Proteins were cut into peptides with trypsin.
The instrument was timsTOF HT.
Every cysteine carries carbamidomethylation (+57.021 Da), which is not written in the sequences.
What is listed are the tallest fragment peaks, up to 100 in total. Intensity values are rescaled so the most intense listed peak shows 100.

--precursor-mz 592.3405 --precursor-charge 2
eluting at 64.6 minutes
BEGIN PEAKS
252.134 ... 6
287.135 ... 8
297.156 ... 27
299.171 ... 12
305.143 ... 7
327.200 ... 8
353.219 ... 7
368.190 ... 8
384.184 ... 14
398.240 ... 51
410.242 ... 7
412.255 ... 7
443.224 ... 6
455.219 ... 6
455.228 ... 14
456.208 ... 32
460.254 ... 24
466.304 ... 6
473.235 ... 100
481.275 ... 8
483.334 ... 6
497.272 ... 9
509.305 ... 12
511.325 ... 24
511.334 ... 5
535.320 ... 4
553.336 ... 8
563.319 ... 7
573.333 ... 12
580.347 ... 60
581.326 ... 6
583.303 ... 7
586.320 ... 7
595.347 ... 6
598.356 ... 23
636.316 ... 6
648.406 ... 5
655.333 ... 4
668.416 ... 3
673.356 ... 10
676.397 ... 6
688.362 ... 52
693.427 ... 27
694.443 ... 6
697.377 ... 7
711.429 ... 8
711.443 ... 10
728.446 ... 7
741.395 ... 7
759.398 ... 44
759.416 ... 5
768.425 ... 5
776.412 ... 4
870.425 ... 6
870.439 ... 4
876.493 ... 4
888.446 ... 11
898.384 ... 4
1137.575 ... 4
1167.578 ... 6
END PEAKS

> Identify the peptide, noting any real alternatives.
IVNAISLPAQSA, near certain

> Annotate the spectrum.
{"y_3-H2O": 287.14, "internal PAQ": 297.16, "internal NAI": 299.17, "y_3": 305.14, "b_3": 327.20, "b_4": 398.24, "internal LPAQ": 410.24, "y_5-H2O": 455.23, "y_5-NH3": 456.21, "y_5": 473.24, "b_5": 511.33, "b_6-H2O": 580.35, "b_6-NH3": 581.33, "y_6": 586.32, "b_6": 598.36, "y_7-H2O": 655.33, "y_7": 673.36, "b_7-H2O": 693.43, "b_7": 711.44, "y_8-H2O": 768.43}

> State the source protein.
Virion protein (A0A6M4B7P5, Pseudomonas phage), residues 186 to 197.